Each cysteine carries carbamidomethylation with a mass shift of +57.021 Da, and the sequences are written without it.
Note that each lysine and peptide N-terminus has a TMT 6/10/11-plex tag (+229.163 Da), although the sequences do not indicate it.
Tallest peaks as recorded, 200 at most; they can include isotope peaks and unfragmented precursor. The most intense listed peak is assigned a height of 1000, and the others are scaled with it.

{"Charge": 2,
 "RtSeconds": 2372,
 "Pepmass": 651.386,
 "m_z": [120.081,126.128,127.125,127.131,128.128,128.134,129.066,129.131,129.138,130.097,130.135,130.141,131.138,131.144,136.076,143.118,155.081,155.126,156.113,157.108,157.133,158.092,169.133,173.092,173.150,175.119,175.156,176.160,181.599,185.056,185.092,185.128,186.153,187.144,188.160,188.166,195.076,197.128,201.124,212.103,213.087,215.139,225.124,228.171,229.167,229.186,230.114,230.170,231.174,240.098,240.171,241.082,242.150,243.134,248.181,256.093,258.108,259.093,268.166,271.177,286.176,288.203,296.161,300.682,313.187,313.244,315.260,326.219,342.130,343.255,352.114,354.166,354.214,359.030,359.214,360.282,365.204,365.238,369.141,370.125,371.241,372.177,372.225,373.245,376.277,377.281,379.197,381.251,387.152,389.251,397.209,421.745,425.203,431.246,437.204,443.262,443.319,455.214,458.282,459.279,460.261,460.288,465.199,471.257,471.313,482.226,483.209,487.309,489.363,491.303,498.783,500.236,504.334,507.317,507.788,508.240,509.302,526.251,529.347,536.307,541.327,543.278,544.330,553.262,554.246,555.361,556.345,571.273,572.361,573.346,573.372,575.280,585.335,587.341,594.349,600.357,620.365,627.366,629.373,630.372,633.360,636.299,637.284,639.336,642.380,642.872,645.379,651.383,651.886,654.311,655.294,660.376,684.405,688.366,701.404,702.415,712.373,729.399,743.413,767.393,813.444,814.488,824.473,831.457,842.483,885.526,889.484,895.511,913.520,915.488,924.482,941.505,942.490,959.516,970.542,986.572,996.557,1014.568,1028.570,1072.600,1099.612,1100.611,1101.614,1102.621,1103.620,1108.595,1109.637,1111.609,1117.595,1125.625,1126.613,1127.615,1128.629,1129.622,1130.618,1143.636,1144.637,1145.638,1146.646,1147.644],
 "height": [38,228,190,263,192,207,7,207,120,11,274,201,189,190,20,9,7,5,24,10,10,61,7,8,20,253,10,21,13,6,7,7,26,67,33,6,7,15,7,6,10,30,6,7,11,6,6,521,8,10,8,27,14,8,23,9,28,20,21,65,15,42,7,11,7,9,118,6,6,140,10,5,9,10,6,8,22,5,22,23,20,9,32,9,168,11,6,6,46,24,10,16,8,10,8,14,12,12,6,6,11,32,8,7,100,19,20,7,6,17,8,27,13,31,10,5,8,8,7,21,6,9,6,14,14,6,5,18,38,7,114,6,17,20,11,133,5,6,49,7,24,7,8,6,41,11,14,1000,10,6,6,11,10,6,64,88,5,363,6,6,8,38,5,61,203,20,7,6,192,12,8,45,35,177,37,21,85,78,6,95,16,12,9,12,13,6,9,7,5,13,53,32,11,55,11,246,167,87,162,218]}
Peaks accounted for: 175.12 is y1, 288.20 is y2, 389.25 is y3, 460.29 is y4, 573.37 is y5, 702.42 is y6, 831.46 is y7, 959.52 is y8, 343.26 is b1, 471.31 is b2, 600.36 is b3, 729.40 is b4, 842.48 is b5, 913.52 is b6, 1014.57 is b7, 157.11 is y1-18, 158.09 is y1-17, 271.18 is y2-17, 371.24 is y3-18, 372.23 is y3-17, 443.26 is y4-17, 555.36 is y5-18, 556.35 is y5-17, 684.41 is y6-18, 813.44 is y7-18, 941.51 is y8-18, 942.49 is y8-17, 471.26 is y8-18(2+), 712.37 is b4-17, 824.47 is b5-18, 895.51 is b6-18, 996.56 is b7-18, 1109.64 is b8-18, 315.26 is a1, 443.32 is a2, 572.36 is a3, 701.40 is a4, 814.49 is a5, 885.53 is a6, 986.57 is a7, 642.38 is parent-18(2+), 642.87 is parent-17(2+), 651.38 is parent(2+), 155.08 is int AT-18, 157.13 is int LA-28, 173.09 is int AT, 185.13 is int LA, 187.14 is int TL-28, 197.13 is int TL-18, 215.14 is int TL, 225.12 is int EL-18, 230.11 is int QE-28, 240.10 is int QE-18, 241.08 is int EE-18, 243.13 is int EL, 258.11 is int QE, 259.09 is int EE, 268.17 is int LAT-18, 286.18 is int LAT, 354.17 is int EEL-18, 369.14 is int QEE-18, 372.18 is int EEL, 387.15 is int QEE, 500.24 is int QEEL, 230.17 is cleaved tag, 126.13 is reporter, 127.13 is reporter, 127.13 is reporter, 128.13 is reporter, 128.13 is reporter, 129.13 is reporter, 129.14 is reporter, 130.14 is reporter, 130.14 is reporter, 131.14 is reporter, 131.14 is reporter, 231.17 is cleaved tag+i, 651.89 is parent(2+)+i
Sequence: IQEELATLR
Posterior probability: 99%
PTMs: only the fixed ones
Molecular formula: C54[13C]4H101N14[15N]O18
Theoretical neutral mass: 1300.7554 Da
Explained intensity: 73%
Measured neutral mass: 1300.757 Da

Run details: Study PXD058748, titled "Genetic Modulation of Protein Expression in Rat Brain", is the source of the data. The origin of the sample is Rattus norvegicus. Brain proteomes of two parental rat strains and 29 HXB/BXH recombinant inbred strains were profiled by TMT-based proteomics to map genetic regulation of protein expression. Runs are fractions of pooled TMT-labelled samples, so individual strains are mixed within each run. Recorded for this sample: material: whole brain. Cleavage enzyme: trypsin. Recorded with HCD fragmentation (instrument: Orbitrap Fusion).